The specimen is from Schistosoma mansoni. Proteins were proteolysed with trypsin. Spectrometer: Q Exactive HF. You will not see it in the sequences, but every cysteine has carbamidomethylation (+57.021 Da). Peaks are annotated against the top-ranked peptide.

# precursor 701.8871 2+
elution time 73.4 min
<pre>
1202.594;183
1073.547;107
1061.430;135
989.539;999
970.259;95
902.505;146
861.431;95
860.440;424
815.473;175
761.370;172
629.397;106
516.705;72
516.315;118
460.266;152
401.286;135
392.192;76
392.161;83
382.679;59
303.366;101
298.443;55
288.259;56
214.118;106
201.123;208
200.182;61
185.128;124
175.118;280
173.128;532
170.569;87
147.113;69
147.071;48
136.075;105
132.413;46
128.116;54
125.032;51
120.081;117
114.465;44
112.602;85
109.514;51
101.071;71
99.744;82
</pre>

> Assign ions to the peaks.
y1 at 175.118, y3 at 401.286, y4 at 516.315, y5 at 629.397, y6 at 815.473, y7 at 902.505, y8 at 989.539, b2 at 185.128, Imm-Q at 101.071

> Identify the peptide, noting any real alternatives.
LATQSSWLDLLR
Reliability: confident, 99%
Further peaks fit a co-eluting peptide: TVENVVWDWVR [z=2] - b2 at 201.123, y3 at 460.266, y5 at 761.370, y6 at 860.440, y8 at 1073.547, y9 at 1202.594